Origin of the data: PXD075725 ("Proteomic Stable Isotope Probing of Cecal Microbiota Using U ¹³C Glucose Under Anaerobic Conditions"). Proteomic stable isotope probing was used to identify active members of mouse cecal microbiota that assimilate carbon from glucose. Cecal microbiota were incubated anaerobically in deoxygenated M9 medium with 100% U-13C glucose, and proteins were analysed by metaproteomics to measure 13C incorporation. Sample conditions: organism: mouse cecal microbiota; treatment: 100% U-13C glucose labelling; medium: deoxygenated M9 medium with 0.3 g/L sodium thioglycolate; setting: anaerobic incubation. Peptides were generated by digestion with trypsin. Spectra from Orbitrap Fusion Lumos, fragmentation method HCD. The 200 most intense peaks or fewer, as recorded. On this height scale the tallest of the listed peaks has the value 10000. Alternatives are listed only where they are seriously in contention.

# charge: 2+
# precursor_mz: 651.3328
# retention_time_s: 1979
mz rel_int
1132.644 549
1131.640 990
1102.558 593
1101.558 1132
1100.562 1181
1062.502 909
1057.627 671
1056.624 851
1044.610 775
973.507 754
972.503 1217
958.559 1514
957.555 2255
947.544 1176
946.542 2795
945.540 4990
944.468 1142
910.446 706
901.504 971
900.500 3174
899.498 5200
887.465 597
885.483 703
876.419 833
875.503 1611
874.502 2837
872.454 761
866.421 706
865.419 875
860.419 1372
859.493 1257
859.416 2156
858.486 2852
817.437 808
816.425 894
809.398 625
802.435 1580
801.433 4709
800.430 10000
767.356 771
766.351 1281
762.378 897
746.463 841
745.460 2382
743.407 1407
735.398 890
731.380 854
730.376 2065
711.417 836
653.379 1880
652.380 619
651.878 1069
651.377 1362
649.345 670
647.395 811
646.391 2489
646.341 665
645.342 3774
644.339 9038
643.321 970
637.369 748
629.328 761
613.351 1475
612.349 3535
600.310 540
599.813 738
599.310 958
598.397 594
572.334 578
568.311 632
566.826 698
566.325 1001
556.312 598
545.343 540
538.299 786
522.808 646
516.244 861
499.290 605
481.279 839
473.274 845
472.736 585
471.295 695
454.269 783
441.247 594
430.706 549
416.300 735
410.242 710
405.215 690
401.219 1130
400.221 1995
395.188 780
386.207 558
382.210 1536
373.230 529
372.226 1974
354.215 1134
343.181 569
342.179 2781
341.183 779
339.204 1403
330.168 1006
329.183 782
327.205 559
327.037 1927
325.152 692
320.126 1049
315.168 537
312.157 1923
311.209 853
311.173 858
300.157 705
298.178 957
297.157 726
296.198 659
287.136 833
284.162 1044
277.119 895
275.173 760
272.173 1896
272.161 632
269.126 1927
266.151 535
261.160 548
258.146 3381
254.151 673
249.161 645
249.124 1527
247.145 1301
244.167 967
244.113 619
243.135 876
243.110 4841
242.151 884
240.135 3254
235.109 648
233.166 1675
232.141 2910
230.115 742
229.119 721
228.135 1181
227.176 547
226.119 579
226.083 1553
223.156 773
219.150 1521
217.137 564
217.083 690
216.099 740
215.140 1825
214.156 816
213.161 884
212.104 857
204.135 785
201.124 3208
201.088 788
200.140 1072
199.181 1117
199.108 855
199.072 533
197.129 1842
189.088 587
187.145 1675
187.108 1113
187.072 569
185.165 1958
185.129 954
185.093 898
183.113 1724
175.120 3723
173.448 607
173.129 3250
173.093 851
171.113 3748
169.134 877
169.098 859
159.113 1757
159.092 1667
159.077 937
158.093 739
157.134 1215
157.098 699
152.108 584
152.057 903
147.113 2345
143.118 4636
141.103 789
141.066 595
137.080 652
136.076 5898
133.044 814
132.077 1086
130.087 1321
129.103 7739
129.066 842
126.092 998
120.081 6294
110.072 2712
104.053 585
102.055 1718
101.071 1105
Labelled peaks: 102.06 [imm E], 158.09 [y1-NH3], 173.13 [a2], 175.12 [y1], 183.11 [b2-H2O], 201.12 [b2], 272.17 [y2], 312.16 [b3-H2O], 315.17 [y5++], 330.17 [b3], 401.22 [y3], 516.24 [y4], 629.33 [y5], 730.38 [y6], 731.38 [y6 iso1], 859.42 [y7], 860.42 [y7 iso1], 972.50 [y8], 973.51 [y8 iso1]
Proposed peptide: LSEIETLDEPR, probable
Modified residues: none
Elemental formula: C55H92N14O22
Calculated monoisotopic mass: 1300.6511 Da
Precursor error: -0.0 ppm
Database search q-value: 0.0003
Observed mass: 1300.651 Da
Order not shown by the fragments: L1-S2
Probable co-eluting peptide: GATGLVGVPVTDGR/2 at m/z 649.86, with 129.07 [b2], 230.12 [b3], 232.14 [y2], 287.14 [b4], 400.22 [b5], 499.29 [b6], 556.31 [b7], 644.34 [y6], 743.41 [y7], 800.43 [y8], 899.50 [y9]